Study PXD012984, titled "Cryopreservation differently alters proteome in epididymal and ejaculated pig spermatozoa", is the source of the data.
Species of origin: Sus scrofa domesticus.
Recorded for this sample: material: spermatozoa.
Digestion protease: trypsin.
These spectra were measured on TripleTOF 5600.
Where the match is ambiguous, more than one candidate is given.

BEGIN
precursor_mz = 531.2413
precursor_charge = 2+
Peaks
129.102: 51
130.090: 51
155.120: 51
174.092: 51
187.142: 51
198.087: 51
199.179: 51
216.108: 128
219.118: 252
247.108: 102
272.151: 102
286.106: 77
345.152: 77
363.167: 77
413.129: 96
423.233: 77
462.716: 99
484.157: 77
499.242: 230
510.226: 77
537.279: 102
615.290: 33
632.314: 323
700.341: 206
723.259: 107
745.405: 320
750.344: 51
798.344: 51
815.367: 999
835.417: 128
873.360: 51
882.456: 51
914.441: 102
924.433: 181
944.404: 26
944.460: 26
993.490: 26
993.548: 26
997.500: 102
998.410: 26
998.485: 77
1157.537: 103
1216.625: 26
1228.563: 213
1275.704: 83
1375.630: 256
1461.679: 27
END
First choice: M(ox)VDYNTFR [99%]
Modified residues: oxidation on M1; Theoretical neutral mass: 1060.4648 Da; Matched intensity: 42%; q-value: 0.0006; Stretches of unproven order: T6-R8
Peaks accounted for: 423.23 -> y3; 537.28 -> y4; 700.34 -> y5; 815.37 -> y6; 914.44 -> y7; 247.11 -> b2; 798.34 -> y6-NH3; 723.26 -> b6-NH3; 219.12 -> a2; 499.24 -> parent-CH4SO²⁺; 363.17 -> int. NTF